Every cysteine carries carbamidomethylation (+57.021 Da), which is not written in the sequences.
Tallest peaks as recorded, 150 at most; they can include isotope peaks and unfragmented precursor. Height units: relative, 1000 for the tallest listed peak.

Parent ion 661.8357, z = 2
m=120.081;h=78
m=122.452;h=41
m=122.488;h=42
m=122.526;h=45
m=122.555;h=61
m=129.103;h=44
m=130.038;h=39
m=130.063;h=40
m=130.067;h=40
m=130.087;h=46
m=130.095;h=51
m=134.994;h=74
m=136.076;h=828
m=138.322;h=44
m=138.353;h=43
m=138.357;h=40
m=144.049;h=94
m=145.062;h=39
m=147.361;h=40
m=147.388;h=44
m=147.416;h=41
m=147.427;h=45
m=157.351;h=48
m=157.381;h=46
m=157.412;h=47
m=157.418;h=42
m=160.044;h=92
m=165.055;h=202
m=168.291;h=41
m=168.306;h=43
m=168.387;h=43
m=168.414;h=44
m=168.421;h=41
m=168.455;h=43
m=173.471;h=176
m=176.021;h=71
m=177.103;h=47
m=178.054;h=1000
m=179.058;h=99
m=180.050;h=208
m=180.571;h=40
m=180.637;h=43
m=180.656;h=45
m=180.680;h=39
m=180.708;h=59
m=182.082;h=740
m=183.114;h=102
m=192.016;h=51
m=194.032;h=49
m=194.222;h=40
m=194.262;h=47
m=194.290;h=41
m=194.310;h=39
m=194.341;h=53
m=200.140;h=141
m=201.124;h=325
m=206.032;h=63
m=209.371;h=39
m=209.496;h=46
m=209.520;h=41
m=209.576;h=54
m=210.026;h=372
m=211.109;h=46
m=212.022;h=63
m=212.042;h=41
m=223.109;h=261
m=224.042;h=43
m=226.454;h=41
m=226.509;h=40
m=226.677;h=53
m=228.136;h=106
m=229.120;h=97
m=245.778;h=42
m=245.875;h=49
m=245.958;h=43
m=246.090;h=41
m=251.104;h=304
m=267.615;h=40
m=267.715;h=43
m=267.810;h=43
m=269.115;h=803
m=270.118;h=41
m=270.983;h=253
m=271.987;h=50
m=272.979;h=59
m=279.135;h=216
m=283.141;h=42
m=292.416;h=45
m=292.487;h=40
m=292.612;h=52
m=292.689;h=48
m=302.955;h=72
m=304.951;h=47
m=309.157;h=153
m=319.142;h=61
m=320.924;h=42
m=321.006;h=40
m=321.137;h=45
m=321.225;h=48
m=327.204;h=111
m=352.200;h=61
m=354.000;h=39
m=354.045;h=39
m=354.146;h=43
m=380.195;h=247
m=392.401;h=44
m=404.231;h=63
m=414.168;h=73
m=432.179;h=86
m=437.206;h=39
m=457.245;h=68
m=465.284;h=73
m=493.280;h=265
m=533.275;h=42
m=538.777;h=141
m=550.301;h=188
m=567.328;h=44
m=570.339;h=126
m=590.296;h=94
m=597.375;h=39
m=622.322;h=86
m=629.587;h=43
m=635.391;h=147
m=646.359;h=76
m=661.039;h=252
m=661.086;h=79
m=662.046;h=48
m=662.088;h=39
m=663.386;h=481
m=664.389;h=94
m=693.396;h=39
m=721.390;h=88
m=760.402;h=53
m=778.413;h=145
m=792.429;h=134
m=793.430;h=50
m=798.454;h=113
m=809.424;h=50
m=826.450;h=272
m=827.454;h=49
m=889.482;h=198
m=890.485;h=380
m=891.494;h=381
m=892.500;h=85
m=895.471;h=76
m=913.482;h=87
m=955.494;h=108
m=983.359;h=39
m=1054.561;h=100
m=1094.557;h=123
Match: EVPPNALGLYSY
Estimated confidence: 0.99
Also possible: none in contention
Molecular formula: C62H91N13O19; Calculated monoisotopic mass: 1321.6554 Da; Intensity explained: 33%; Cleavages seen: 6 of 11; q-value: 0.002; Termini: one end was not made by the enzyme; Order not fixed by the main ion series: E1-V2, P3-L7
Labelled peaks: immonium Y = 136.076, y2 = 269.115, y1 = 182.082, b9 = 891.494, a2 = 201.124, y2-H2O = 251.104, int. PPNAL = 493.280, int. PPNA = 380.195, int. PPNALG = 550.301, int. PPN = 309.157, b8 = 778.413, y10 = 1094.557, b10 = 1054.561, b2 = 229.120, b6-H2O = 590.296, b7 = 721.390, y3 = 432.179, b9 13C = 892.500, y3-H2O = 414.168, b8-H2O = 760.402, b2-H2O = 211.109, int. PNA = 283.141, y2 13C = 270.118, a7 = 693.396

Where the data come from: The sample derives from Candidatus Kuenenia stuttgartensis. The sample: run type: fraction series; strain: CSTR1; material: cell extract; extract: size exclusion fraction F4 (0.5 mL); fraction: F4. Proteins were digested with trypsin. Spectra were acquired by HCD fragmentation; the instrument was Orbitrap Fusion.